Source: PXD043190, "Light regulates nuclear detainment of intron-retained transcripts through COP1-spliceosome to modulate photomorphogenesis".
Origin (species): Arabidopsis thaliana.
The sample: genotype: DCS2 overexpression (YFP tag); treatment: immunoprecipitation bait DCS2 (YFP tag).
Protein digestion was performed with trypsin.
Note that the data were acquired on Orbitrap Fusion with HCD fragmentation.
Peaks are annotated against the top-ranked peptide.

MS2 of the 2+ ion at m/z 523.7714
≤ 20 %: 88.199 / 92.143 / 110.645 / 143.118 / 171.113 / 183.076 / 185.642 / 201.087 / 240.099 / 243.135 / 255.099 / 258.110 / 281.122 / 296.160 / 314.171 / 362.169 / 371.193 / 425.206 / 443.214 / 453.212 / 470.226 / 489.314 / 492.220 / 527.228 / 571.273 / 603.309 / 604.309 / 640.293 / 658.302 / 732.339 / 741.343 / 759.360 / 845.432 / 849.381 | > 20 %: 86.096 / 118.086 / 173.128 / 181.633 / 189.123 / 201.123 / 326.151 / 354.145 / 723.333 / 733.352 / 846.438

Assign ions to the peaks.
86.096 Imm-L/I
118.086 y1
171.113 y2-H2O
173.128 TV-CO internal
183.076 b2-H2O
189.123 y2
201.087 b2
201.123 TV internal
240.099 EQ-H2O internal
243.135 LE internal
258.110 EQ internal
296.160 b3-H2O
314.171 b3
371.193 LEQ internal
425.206 b4-H2O
443.214 b4
571.273 b5
640.293 b6-H2O
658.302 b6
741.343 b7-H2O
759.360 b7

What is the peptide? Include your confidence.
* EALEQSTVAV (firm, 99%)

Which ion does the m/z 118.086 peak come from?
m/z 118.086 is labelled y1, which refers to the last residue (V), charge 1+.

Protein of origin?
Uncharacterized protein AT4g18810 (F28A21.220, Q9SN34), residues 612 to 621 (other genes whose proteins hold it: 1).

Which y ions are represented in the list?
y1 and y2.

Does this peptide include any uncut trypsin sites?
No missed sites.